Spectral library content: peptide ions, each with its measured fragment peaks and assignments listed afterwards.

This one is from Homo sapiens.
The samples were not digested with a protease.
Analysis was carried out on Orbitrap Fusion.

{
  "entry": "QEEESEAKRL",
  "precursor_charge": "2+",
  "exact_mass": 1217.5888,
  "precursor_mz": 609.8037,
  "ms2": [[102.06,60,"imm(E)"],[110.07,115],[129.10,42],[159.11,30],[167.06,36],[173.44,25],[173.45,181],[195.08,31],[212.10,24],[213.09,25],[221.09,42],[235.12,41],[239.10,196],[241.08,119,"b2-17"],[285.01,94],[288.20,25,"y2"],[299.06,202],[314.56,27],[314.61,34],[314.63,35],[344.98,39],[352.21,29,"y6(2+)"],[355.07,729],[355.21,28],[364.16,113],[370.12,34,"b3-17"],[373.08,47],[381.19,41],[383.24,49],[392.68,28],[394.17,77],[401.69,25],[415.04,113],[416.30,35,"y3"],[418.79,40],[418.84,50],[418.88,44],[419.00,49],[463.24,55],[463.41,31],[473.26,40],[481.25,35,"y8(2+)"],[487.34,148,"y4"],[529.27,27],[536.44,25],[591.80,33],[601.25,36],[604.23,29],[616.38,139,"y5"],[661.35,102],[665.30,63],[674.34,40],[703.41,388,"y6"],[754.83,29],[832.46,163,"y7"],[873.83,71],[873.94,69],[899.42,88],[917.96,37],[943.48,79,"y8-18"],[961.50,341,"y8"],[1087.50,273,"b9"],[1090.56,41],[1200.59,999]]
}
Probability correct: 99%

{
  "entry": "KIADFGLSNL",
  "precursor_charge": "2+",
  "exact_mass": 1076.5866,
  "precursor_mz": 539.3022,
  "ms2": [[110.07,120],[120.08,292,"imm(F)"],[129.10,507],[132.10,295,"y1"],[136.08,53],[143.12,50,"int(GL-28)"],[155.12,56],[166.09,54],[171.11,56,"int(GL)"],[173.13,56,"int(LS-28)"],[173.44,261],[183.11,88,"int(LS-18)"],[187.11,139],[197.17,55],[201.12,63,"int(LS)"],[202.08,244,"int(SN)"],[203.07,79],[212.09,162],[214.19,57,"a2"],[219.13,65],[228.13,48,"y2-18"],[229.12,158,"y2-17"],[233.15,59],[242.19,54,"b2"],[246.15,98,"y2"],[252.00,61],[270.15,399],[294.18,51],[313.22,141,"b3"],[316.15,90,"y3-17"],[317.74,59],[317.77,52],[317.79,91],[382.24,64],[391.16,222,"int(ADFG)"],[410.24,71,"b4-18"],[423.10,54],[428.25,217,"b4"],[476.25,89],[504.25,185],[575.32,233,"b5"],[604.35,190,"a6"],[614.33,89,"b6-18"],[630.40,61],[632.34,999,"b6"],[655.43,63],[687.36,62],[717.43,254,"a7"],[727.42,126,"b7-18"],[733.36,88],[745.43,508,"b7"],[814.45,165,"b8-18"],[830.45,140],[832.46,289,"b8"],[841.48,79],[882.65,124],[882.75,119],[882.84,84],[928.49,81,"b9-18"],[929.47,138,"b9-17"],[946.50,154,"b9"],[947.48,609],[1014.73,78],[1078.33,77]]
}
Probability correct: 99%

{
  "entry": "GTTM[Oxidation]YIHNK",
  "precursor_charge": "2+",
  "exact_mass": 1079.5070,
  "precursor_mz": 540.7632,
  "ms2": [[110.07,247,"imm(H)"],[113.07,174],[129.10,226,"y1-18"],[130.09,110,"y1-17"],[136.08,59,"imm(Y)"],[141.07,122,"b2-18"],[147.11,128,"y1"],[157.10,95],[159.08,166,"b2"],[167.08,87],[185.09,94],[196.11,83],[209.09,72],[214.05,107],[214.12,93],[224.10,165],[226.12,149],[231.08,71,"int(TM[Oxidation]-18)"],[242.11,289,"b3-18"],[243.15,58,"y2-18"],[244.13,121,"y2-17"],[249.09,162,"int(TM[Oxidation])"],[251.15,99,"int(IH)"],[252.11,286,"int(HN)"],[253.09,98],[261.16,828,"y2"],[270.12,99],[299.10,61],[363.18,59],[365.19,61,"int(IHN)"],[371.14,94],[379.20,131],[381.19,216,"y3-17"],[389.15,76,"b4-18"],[398.22,953,"y3"],[412.16,117,"int(TM[Oxidation]Y)"],[414.21,240,"int(YIH)"],[424.19,74,"int(M[Oxidation]YI)"],[497.25,79],[506.23,83,"b5-64"],[511.30,380,"y4"],[528.26,81,"int(YIHN)"],[552.21,65,"b5-18"],[619.31,62,"b6-64"],[639.33,59],[657.34,137,"y5-17"],[662.30,70],[674.36,999,"y5"],[712.34,92],[740.38,108],[757.40,541,"y6-64"],[821.40,557,"y6"],[840.44,193],[841.42,54],[858.45,576,"y7-64"],[904.43,200,"y7-18"],[922.45,472,"y7"],[970.45,62],[980.50,97],[998.51,161],[1016.52,120],[1044.50,121],[1062.50,90],[1080.52,80,"prec"]]
}
Probability correct: 99%

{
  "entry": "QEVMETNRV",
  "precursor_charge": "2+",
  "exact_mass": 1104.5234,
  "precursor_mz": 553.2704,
  "ms2": [[101.07,53,"a1"],[102.05,56,"imm(E)"],[104.05,94,"imm(M)"],[129.10,145],[131.08,32],[136.08,70],[147.11,139],[152.02,31],[159.08,31],[173.44,40],[173.45,42],[182.08,28],[189.09,69],[195.08,57],[203.12,32],[212.10,182],[213.09,84],[216.10,34,"int(TN)"],[230.11,112,"a2"],[240.10,235,"b2-18"],[241.08,59,"b2-17"],[258.11,103,"b2"],[259.16,81],[260.20,44],[261.09,32,"int(ME)"],[312.16,46],[317.42,30],[317.45,36],[317.47,43],[336.10,82],[339.17,95,"b3-18"],[340.15,134,"b3-17"],[357.18,39,"b3"],[388.23,46,"y3"],[390.21,61],[397.16,43],[422.68,34],[454.18,112],[485.72,30,"b8-18(2+)"],[489.28,334,"y4"],[494.73,265,"b8(2+)"],[519.25,80],[544.26,238,"prec-18(2+)"],[600.31,104,"y5-18"],[602.35,48],[615.26,29],[618.32,674,"y5"],[650.30,232],[697.86,28],[713.39,42],[730.41,38],[731.35,106,"y6-18"],[732.33,34,"y6-17"],[749.36,999,"y6"],[793.82,28],[848.43,731,"y7"],[859.45,29],[878.40,29],[881.78,39],[881.89,54],[881.98,30],[947.49,71],[977.47,117,"y8"],[1097.49,33]]
}
Probability correct: 99%

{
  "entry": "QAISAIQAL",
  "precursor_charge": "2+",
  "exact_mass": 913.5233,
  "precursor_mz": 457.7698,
  "ms2": [[101.07,955,"a1"],[129.07,159],[131.08,139,"int(SA-28)"],[132.10,922,"y1"],[143.12,104],[154.10,115],[155.08,223],[157.13,342],[159.08,270,"int(SA)"],[169.06,136],[171.11,192],[182.09,289,"b2-18"],[183.08,91,"b2-17"],[183.11,89],[185.13,199,"y2-18"],[186.09,391],[188.14,150],[198.09,154],[200.10,370,"b2"],[203.14,456,"y2"],[227.14,144],[237.12,103],[238.08,149],[242.15,198,"int(IQ)"],[254.15,402,"int(AIS-18)"],[255.11,479],[256.09,133],[268.17,234],[269.12,217],[272.16,412,"int(AIS)"],[273.12,192],[281.12,165],[287.14,154],[295.18,204,"b3-18"],[296.16,262,"b3-17"],[298.15,103],[299.14,120],[299.17,127],[309.12,225],[313.19,698,"b3"],[325.19,247],[326.15,224],[340.16,387],[343.20,367,"int(AISA)"],[358.17,439],[364.20,155],[365.18,593],[382.21,241,"b4-18"],[383.19,164,"b4-17"],[394.21,148],[400.22,146,"b4"],[412.22,171],[425.25,88],[426.23,112],[435.24,373],[436.22,455],[443.26,218,"a5"],[453.25,999,"b5-18"],[454.23,179,"b5-17"],[471.26,991,"b5"],[556.35,92,"a6"],[566.33,329,"b6-18"],[584.34,230,"b6"],[694.39,158,"b7-18"]]
}
Probability correct: 99%